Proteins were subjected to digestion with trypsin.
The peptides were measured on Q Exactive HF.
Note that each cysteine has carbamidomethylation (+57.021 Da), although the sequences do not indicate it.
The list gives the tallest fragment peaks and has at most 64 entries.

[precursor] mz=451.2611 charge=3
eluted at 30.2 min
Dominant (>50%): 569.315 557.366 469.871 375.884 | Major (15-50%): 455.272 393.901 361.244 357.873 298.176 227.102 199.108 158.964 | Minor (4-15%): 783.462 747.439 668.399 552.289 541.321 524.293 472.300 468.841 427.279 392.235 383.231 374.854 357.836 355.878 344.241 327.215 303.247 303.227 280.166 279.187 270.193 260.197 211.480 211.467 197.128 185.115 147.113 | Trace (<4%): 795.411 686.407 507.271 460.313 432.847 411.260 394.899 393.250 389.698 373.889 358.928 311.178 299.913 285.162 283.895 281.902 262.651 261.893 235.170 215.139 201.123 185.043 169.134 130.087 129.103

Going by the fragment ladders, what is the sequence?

In neutral form, the 3+ precursor at m/z 451.2611 has a mass of 1350.761 Da.

The y series goes from the C-terminus, and its starting value is water plus a proton (19.018):
y1 147.113: +128.095 = K
y2 260.197: +113.084 = L/I
y3 361.244: +101.047 = T
y4 460.313: +99.069 = V
y5 557.366: +97.053 = P
y6 686.407: +129.041 = E
y7 783.462: +97.055 = P
Difference between MH+ and the last y ion: 568.31 = a gap, left open

b series, N-terminal residue first, counted from a proton (1.007):
b2 270.193: +269.186 = a gap consistent with L/I + R
b3 327.215: +57.022 = G
b4 455.272: +128.057 = Q
b5 569.315: +114.043 = N
b7 795.411: +226.096 = a gap consistent with E + P

So far the sequence reads <gap 269.186>GQNPEPVTLK, with masses in place of the unread parts. I and L are not distinguished.

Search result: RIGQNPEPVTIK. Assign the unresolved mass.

RI weighs 269.185, for the gap of 269.186.
Its calculated mass is 1350.762 Da, and the precursor gives 1350.761.

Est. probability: 0.99
Peak labels:
y1-H2O	129.103
y1-NH3	130.087
y1	147.113
internal PV-CO	169.134
internal PV	197.128
internal PE-CO	199.108
internal VT	201.123
internal TI	215.139
internal PE	227.102
y2	260.197
b2	270.193
y5++	279.187
internal PVT-H2O	280.166
b5++	285.162
internal PVT	298.176
b3	327.215
y3	361.244
y7-H2O++	383.231
b7-NH3++	389.698
y7++	392.235
internal PVTI	411.260
a4	427.279
b4	455.272
y4	460.313
a5	541.321
b5-NH3	552.289
y5	557.366
b5	569.315
y6-H2O	668.399
y6	686.407
y7	783.462
b7	795.411